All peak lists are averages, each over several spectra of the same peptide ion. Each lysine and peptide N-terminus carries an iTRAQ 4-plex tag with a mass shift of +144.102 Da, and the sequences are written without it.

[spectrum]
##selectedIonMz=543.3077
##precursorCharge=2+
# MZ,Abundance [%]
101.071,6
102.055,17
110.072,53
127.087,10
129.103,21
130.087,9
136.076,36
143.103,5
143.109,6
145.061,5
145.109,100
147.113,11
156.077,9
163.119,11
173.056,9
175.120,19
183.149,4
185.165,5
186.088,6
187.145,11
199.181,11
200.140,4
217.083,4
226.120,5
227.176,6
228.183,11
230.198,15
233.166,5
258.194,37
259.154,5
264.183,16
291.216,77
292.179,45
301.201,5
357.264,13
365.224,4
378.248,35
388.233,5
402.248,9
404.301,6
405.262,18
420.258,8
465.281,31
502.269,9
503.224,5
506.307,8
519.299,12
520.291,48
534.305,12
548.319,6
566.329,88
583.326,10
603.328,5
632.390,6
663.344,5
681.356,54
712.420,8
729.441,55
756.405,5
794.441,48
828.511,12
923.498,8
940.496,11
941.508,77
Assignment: FIDTSSK
ID confidence: 99%
Modifications: only the fixed ones; Calculated monoisotopic mass: 1084.6008 Da; Bond coverage: 6 of 6
Assignments: 145.109 = intact tag; 217.083 = internal-DT; 264.183 = a1; 291.216 = y1; 292.179 = b1; 378.248 = y2; 405.262 = b2; 465.281 = y3; 520.291 = b3; 534.305 = parent-H2O²⁺; 548.319 = y4-H2O; 566.329 = y4; 603.328 = b4-H2O; 663.344 = y5-H2O; 681.356 = y5; 794.441 = y6

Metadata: The sample is from Plasmodium falciparum. Fragmentation by HCD.